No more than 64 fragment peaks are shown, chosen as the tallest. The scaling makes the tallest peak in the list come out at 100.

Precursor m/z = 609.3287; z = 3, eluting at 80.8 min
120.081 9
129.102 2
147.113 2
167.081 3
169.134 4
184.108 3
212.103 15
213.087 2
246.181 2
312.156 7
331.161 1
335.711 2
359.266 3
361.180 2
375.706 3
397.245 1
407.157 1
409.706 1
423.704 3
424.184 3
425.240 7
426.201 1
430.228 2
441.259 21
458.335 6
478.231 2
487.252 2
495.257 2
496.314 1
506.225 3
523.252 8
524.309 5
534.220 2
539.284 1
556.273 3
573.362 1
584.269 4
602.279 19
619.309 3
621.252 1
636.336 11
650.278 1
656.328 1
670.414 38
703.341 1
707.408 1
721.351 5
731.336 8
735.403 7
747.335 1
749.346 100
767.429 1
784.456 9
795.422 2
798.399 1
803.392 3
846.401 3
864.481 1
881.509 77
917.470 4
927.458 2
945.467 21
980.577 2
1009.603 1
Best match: KSDVGDFPVPNPDVLVK
Confidence: 0.99
Other contenders: none
PTMs: none
Chemical formula: C83H132N20O26
Monoisotopic mass: 1824.9622 Da
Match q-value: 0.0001
Source protein: Violaxanthin de-epoxidase (KIW84_030223, A0A9D4XP18)
Residues: 199-215
Species: Pisum sativum
Order not fixed by the main ion series: K1-D3
Explained peaks:
120.081,immonium F
129.102,y_1-H2O
147.113,y_1
184.108,int(PN-CO)
212.103,int(PN)
213.087,int(PD)
246.181,y_2
312.156,int(PDV)
331.161,b_3
335.711,y_6^2
359.266,y_3
423.704,b_8^2
424.184,int(PNPD)
425.240,int(PDVL)
426.201,int(NPDV)
430.228,b_4
441.259,y_8^2
458.335,y_4
487.252,b_5
523.252,int(PNPDV)
524.309,int(PDVLV)
573.362,y_5
584.269,b_6-H2O
602.279,b_6
636.336,int(PNPDVL)
670.414,y_6
721.351,a_7
731.336,b_7-H2O
749.346,b_7
767.429,y_7-NH3
784.456,y_7
846.401,b_8
864.481,y_8-NH3
881.509,y_8
917.470,a_9
927.458,b_9-H2O
945.467,b_9
980.577,y_9

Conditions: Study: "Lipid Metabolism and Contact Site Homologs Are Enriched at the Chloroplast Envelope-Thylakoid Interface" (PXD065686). organism=Lathyrus oleraceus. The protease used was trypsin. Acquisition instrument: Orbitrap Eclipse.